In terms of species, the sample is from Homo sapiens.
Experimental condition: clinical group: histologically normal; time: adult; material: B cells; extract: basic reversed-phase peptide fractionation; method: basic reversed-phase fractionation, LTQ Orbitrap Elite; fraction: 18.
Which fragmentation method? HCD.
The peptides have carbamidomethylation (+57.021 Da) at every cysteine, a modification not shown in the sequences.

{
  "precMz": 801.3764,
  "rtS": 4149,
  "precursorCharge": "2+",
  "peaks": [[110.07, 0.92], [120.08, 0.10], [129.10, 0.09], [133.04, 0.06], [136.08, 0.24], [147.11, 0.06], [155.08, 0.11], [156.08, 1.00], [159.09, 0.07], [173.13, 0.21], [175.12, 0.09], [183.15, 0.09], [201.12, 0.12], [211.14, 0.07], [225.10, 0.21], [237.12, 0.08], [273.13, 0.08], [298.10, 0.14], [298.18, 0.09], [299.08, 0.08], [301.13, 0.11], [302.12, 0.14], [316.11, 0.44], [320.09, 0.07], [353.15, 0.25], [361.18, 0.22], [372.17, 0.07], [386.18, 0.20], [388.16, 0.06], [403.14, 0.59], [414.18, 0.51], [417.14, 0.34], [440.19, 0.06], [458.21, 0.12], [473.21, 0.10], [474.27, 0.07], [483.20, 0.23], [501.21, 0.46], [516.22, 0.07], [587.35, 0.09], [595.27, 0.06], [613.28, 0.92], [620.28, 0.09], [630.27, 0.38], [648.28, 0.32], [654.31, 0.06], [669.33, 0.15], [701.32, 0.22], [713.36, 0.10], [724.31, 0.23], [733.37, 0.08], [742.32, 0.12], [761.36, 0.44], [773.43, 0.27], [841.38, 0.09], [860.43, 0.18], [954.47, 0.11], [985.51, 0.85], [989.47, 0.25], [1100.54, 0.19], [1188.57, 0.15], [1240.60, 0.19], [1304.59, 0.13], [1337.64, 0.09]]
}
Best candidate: [+42.0106]-AYHSFLVEPISCH
Est. probability: 0.99
Monoisotopic mass: 1600.7344 Da
Error: +2.4 ppm
Matched intensity: 71%
Bond coverage: 10 of 12
Species: Homo sapiens
Precursor neutral mass: 1600.738 Da
Order not fixed by the main ion series: A1-H3
Fragment assignments: 156.08: y1+ | 316.11: y2+ | 403.14: y3+ | 516.22: y4+ | 613.28: y5+ | 742.32: y6+ | 841.38: y7+ | 954.47: y8+ | 1188.57: y10+ | 414.18: b3+ | 501.21: b4+ | 648.28: b5+ | 761.36: b6+ | 860.43: b7+ | 989.47: b8+ | 298.10: y2-H2O+ | 595.27: y5-H2O+ | 724.31: y6-H2O+ | 654.31: y11-H2O++ | 483.20: b4-H2O+ | 630.27: b5-H2O+ | 386.18: a3+ | 473.21: a4+ | 620.28: a5+ | 733.37: a6+ | 173.13: internal IS-CO | 183.15: internal PI-CO | 201.12: internal IS | 211.14: internal PI | 225.10: internal HS | 273.13: internal YH-CO | 298.18: internal PIS | 301.13: internal YH | 372.17: internal HSF | 388.16: internal YHS | 458.21: internal PISC | 110.07: immonium H | 120.08: immonium F | 133.04: immonium C(cam) | 136.08: immonium Y